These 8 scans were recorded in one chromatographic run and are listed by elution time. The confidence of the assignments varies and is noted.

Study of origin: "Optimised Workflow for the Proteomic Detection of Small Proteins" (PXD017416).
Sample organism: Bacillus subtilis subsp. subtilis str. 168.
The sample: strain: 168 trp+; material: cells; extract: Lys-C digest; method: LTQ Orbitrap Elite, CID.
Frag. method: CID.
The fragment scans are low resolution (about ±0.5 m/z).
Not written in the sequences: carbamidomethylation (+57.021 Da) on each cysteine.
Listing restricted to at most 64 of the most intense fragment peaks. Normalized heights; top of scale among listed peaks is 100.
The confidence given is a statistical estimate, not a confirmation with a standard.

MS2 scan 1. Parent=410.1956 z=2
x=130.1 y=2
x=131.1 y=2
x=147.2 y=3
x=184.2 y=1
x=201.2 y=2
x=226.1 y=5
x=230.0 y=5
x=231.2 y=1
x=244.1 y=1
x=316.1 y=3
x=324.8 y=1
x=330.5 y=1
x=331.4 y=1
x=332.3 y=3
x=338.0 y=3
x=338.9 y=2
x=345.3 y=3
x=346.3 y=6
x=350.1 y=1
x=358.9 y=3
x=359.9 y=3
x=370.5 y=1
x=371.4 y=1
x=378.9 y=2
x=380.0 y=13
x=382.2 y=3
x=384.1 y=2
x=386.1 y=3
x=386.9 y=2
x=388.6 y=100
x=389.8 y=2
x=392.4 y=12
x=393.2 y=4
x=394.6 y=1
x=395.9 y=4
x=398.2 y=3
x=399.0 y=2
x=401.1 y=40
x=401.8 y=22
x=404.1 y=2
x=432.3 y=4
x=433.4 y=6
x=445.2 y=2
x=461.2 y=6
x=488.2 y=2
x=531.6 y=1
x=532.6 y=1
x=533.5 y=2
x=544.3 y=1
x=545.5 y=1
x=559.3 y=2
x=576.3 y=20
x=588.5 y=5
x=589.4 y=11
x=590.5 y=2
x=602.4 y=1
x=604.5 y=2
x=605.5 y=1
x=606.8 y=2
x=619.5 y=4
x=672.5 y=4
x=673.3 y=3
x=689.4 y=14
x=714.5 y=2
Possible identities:
- [Carbamyl]-SLDEGQK (90%)
Calculated mass: 818.3770 Da; Matched intensity: 27%; Source protein: Cold shock protein CspC (cspC, P39158); Order taken from the database: G5-Q6
Explained peaks: 131.1 (b1) | 147.2 (y1) | 226.1 (b2-H2O) | 332.3 (y3) | 345.3 (y6++) | 401.1 (parent-H2O++) | 461.2 (y4) | 488.2 (b4) | 576.3 (y5) | 673.3 (b6) | 689.4 (y6)

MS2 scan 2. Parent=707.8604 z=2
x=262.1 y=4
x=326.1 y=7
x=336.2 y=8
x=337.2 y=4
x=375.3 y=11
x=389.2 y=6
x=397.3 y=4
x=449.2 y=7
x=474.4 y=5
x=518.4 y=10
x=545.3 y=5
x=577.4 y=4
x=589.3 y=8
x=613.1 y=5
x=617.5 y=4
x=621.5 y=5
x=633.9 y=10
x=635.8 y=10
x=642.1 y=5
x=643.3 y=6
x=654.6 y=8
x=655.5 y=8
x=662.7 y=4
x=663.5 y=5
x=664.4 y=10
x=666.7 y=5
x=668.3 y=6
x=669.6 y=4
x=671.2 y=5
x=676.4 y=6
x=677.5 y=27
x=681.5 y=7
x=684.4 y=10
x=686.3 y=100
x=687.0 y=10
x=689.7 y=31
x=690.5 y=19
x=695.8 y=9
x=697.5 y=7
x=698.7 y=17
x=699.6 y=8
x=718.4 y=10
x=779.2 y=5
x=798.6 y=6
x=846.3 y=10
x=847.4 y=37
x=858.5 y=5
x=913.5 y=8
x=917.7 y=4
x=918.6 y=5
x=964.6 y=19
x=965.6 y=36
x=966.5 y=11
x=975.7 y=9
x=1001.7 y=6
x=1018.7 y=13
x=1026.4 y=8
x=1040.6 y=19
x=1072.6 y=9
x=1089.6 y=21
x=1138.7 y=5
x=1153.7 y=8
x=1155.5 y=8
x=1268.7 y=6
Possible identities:
- [Carbamyl]-TTENQNPLVLDK (40%)
- something else (60%)
Explained peaks: 262.1 (y2) | 375.3 (y3 or b3) | 474.4 (y4) | 589.3 (a5) | 635.8 (y11++) | 684.4 (y6) | 798.6 (y7) | 913.5 (a8) | 1040.6 (b9 or y9) | 1153.7 (b10) | 1268.7 (b11)

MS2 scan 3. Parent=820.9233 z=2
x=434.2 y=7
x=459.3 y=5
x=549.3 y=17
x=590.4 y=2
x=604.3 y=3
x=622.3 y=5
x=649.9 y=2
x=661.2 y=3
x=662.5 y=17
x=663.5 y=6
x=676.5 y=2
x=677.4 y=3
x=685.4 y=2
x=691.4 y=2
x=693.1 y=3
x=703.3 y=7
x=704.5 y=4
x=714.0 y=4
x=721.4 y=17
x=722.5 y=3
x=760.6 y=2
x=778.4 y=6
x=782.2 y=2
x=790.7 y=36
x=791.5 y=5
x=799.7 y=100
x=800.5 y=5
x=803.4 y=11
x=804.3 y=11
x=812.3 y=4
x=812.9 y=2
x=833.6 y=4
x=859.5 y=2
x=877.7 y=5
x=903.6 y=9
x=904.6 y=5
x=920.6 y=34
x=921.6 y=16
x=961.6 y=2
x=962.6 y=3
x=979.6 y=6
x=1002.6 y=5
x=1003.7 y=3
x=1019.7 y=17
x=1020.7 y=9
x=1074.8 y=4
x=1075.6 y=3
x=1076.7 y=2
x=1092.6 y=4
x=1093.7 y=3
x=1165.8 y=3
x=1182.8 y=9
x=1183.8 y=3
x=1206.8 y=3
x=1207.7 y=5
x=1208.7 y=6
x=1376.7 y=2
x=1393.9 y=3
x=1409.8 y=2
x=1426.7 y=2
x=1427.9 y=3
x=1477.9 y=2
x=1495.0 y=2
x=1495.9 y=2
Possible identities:
- LTDEYVSK[Carbamyl]IDSVTK (90%)
Calculated mass: 1639.8305 Da; Matched intensity: 50%; Source protein: Ribosome-recycling factor (frr, P81101); Order taken from the database: L1-T2, D3-E4, S11-V12
Explained peaks: 434.2 (y4) | 459.3 (b4) | 549.3 (y5) | 622.3 (b5) | 662.5 (y6) | 663.5 (y6 isotope) | 703.3 (b6-H2O) | 714.0 (y12++) | 721.4 (b6) | 722.5 (b6 isotope) | 833.6 (y7) | 903.6 (y8-NH3) | 904.6 (y8-NH3 isotope) | 920.6 (y8) | 921.6 (y8 isotope) | 961.6 (b8-H2O) | 962.6 (b8-NH3) | 979.6 (b8) | 1002.6 (y9-NH3) | 1003.7 (y9-NH3 isotope) | 1019.7 (y9) | 1020.7 (y9 isotope) | 1092.6 (b9) | 1093.7 (b9 isotope) | 1165.8 (y10-NH3) | 1182.8 (y10) | 1183.8 (y10 isotope) | 1207.7 (b10) | 1376.7 (b12-NH3) | 1393.9 (b12) | 1409.8 (y12-NH3) | 1426.7 (y12) | 1495.0 (b13) | 1495.9 (b13 isotope)

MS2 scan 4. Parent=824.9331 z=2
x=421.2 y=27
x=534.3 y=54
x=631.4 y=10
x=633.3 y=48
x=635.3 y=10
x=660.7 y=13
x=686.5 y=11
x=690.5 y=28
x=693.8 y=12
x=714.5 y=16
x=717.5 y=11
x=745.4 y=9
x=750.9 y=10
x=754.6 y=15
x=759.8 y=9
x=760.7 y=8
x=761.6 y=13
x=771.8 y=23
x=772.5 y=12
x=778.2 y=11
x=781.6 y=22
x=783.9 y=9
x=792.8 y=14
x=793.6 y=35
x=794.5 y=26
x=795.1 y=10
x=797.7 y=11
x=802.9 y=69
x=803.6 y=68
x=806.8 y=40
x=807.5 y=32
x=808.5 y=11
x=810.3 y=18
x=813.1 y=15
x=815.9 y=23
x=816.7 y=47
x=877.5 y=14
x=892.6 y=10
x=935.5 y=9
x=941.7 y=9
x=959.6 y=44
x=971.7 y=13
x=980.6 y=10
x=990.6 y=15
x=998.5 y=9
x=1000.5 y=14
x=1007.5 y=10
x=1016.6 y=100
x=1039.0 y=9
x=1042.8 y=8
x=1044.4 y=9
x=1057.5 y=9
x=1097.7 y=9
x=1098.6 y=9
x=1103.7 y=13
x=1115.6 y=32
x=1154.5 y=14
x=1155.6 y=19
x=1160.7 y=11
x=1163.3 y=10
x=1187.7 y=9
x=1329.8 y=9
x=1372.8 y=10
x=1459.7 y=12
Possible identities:
- [Carbamyl]-YDVIVGPTTPTPAFK (85%)
- something else (15%)
Calculated mass: 1647.8508 Da; Matched intensity: 32%; Source protein: Glutamyl-tRNA(Gln) amidotransferase subunit A (gatA, O06491); Order taken from the database: Y1-V3, P7-T8, T9-T11, P12-K15
Explained peaks: 421.2 (b3) | 534.3 (b4) | 633.3 (b5) | 690.5 (b6) | 761.6 (y7) | 815.9 (parent-H2O++) | 959.6 (y9) | 1016.6 (y10) | 1097.7 (y11-H2O) | 1098.6 (y11-NH3) | 1115.6 (y11) | 1187.7 (b11)

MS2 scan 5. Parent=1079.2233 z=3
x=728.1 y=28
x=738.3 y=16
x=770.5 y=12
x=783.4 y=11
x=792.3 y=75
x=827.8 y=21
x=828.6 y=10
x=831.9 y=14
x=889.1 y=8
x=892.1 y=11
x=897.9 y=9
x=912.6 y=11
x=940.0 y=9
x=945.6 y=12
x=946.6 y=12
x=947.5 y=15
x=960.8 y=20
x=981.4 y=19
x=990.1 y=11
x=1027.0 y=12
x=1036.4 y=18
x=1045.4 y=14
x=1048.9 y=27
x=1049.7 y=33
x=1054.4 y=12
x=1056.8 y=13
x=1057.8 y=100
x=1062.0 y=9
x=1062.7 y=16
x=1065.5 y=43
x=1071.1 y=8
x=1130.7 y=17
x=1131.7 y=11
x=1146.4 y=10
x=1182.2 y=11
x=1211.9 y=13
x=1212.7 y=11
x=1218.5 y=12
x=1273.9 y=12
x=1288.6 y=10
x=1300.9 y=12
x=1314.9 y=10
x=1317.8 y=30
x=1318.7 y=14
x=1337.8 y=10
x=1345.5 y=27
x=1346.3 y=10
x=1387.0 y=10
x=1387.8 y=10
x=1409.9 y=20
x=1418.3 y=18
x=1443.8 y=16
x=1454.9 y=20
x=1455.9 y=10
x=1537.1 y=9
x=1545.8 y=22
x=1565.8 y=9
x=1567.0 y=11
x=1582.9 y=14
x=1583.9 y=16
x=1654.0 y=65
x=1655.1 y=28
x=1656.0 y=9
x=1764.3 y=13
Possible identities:
- [Carbamyl]-RYALPNSEVMIHQPLGGAQGQATEIEIAAK (25%)
- something else (75%)
Explained peaks: 728.1 (b12++) | 792.3 (b13++) | 827.8 (y17++) | 945.6 (y9) | 946.6 (a8) | 1130.7 (y11) | 1146.4 (b21++) | 1317.8 (b11) | 1318.7 (b11 isotope) | 1345.5 (y26++) | 1387.0 (y14) | 1387.8 (y14 isotope) | 1443.8 (y15) | 1454.9 (b12) | 1455.9 (b12 isotope) | 1582.9 (b13) | 1583.9 (b13 isotope) | 1654.0 (y17) | 1655.1 (y17 isotope)

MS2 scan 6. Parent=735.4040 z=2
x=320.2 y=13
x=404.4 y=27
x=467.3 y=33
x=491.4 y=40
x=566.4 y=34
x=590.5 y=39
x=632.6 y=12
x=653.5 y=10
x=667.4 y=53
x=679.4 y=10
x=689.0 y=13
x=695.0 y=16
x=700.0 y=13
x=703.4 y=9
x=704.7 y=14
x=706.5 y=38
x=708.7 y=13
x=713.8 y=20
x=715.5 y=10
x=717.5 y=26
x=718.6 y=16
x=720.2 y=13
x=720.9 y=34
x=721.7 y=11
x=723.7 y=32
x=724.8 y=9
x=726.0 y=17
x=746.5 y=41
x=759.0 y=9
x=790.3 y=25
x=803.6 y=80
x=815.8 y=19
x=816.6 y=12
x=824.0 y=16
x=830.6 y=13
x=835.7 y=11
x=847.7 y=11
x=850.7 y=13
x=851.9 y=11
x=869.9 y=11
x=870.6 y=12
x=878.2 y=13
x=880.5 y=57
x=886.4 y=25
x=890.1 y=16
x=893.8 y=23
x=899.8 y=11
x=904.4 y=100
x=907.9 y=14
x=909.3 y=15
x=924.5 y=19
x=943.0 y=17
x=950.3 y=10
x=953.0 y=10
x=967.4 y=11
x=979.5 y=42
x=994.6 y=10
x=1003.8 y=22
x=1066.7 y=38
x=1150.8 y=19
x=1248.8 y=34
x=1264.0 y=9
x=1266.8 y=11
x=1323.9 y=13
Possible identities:
- [Carbamyl]-YIFVTGGVVSSLGK (90%)
Calculated mass: 1468.7926 Da; Matched intensity: 54%; Source protein: CTP synthase (pyrG, P13242); Order taken from the database: G7-V8, S11-L12
Explained peaks: 320.2 (b2) | 404.4 (y4) | 467.3 (b3) | 491.4 (y5) | 566.4 (b4) | 590.5 (y6) | 632.6 (y13++) | 667.4 (b5) | 706.5 (b6-H2O) | 746.5 (y8) | 803.6 (y9) | 880.5 (b8) | 904.4 (y10) | 979.5 (b9) | 1003.8 (y11) | 1066.7 (b10) | 1150.8 (y12) | 1248.8 (b12-H2O) | 1264.0 (y13) | 1266.8 (b12) | 1323.9 (b13)

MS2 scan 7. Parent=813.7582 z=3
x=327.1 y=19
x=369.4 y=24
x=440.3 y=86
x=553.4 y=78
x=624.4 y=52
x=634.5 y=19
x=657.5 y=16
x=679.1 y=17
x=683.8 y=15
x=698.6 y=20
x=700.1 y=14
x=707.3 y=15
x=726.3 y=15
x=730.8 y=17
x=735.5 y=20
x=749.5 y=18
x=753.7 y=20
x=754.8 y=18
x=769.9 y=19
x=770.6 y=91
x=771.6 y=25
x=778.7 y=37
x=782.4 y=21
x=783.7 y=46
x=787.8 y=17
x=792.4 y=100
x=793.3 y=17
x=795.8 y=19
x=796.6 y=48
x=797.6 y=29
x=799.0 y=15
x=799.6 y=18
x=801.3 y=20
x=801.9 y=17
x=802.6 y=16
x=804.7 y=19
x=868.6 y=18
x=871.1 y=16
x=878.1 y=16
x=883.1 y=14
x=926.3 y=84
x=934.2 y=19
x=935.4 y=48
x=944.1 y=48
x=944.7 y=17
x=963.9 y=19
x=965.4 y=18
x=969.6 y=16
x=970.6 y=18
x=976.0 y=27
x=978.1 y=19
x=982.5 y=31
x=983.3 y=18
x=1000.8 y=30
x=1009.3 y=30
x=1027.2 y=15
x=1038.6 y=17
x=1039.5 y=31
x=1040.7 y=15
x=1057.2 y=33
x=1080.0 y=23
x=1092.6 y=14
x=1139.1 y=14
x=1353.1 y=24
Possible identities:
- [Carbamyl]-VLAIIPSNGERYLSTPLYQFD (90%)
Calculated mass: 2438.2482 Da; Matched intensity: 26%; Source protein: Cysteine synthase (cysK, P37887); Order taken from the database: V1-L2, P6-Y12, L17-Q19, F20-D21
Explained peaks: 327.1 (b3) | 440.3 (b4) | 553.4 (b5) | 679.1 (b12++) | 735.5 (b13++) | 778.7 (b14++) | 782.4 (y6) | 878.1 (b16++) | 944.1 (y16++) | 970.6 (y8) | 1000.8 (y17++) | 1057.2 (y18++) | 1080.0 (b19++) | 1092.6 (y19++)

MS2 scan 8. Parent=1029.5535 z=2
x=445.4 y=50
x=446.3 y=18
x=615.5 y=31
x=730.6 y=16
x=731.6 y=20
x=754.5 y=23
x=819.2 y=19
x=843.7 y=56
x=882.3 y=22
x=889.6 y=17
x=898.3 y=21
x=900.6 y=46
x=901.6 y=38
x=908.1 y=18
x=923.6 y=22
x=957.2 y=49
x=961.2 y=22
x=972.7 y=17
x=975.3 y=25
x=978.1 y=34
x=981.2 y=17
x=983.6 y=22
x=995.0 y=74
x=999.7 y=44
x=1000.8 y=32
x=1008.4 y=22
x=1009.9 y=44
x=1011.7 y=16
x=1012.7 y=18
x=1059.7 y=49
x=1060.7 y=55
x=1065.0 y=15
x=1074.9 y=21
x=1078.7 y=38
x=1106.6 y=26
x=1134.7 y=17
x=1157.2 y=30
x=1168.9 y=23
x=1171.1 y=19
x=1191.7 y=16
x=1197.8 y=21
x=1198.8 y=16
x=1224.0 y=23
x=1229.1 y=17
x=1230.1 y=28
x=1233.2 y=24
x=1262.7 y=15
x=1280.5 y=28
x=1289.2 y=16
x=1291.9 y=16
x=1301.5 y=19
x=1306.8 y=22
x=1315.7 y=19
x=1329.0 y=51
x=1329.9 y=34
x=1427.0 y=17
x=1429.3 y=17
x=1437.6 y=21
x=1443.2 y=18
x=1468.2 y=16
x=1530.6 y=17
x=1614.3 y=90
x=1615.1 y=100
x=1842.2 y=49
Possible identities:
- [Carbamyl]-LISITEEAVSELDGIQVAK (25%)
- something else (75%)
Explained peaks: 445.4 (y4) | 446.3 (y4 isotope) | 615.5 (y6) | 730.6 (y7) | 843.7 (y8) | 900.6 (b8) | 972.7 (y9) | 999.7 (b9) | 1000.8 (b9 isotope) | 1059.7 (y10) | 1197.8 (b11-H2O) | 1198.8 (b11-H2O isotope) | 1329.0 (b12) | 1329.9 (b12 isotope)